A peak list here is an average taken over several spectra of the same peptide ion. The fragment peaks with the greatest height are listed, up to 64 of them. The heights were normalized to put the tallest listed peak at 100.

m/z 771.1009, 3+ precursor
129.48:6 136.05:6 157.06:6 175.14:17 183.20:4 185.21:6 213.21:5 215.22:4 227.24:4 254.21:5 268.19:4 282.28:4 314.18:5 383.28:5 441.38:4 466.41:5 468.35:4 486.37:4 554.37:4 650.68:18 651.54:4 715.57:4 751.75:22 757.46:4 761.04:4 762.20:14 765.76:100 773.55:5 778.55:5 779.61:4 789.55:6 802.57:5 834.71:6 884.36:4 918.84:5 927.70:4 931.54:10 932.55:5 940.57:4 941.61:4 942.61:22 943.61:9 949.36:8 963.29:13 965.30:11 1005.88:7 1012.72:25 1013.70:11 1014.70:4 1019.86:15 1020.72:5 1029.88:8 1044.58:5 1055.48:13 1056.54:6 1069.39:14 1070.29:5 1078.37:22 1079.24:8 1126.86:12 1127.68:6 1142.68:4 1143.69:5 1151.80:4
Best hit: RPENYEAAIVRPLSAVSALVR
Confidence in the match: firm
Chemical formula: C102H171N31O30
Calculated monoisotopic mass: 2310.2808 Da
Intensity explained: 42%
What each peak is:
136.05,imm(Y)
175.14,y1
254.21,b2
383.28,b3
441.38,y4-NH3
650.68,b11++
715.57,y7
762.20,y15++
789.55,b6
802.57,y8
834.71,b15++
884.36,b16++
927.70,b17++
931.54,b8
932.55,b8 13C
963.29,b18++
965.30,y18++
1012.72,y10
1013.70,y10 13C
1019.86,b19++
1029.88,y19++
1044.58,b9
1069.39,b20++ or y20-H2O++
1078.37,y20++
1143.69,b10

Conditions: Sample origin: Zea mays. Fragmented using HCD. The fragment scans are low resolution (about ±0.5 m/z).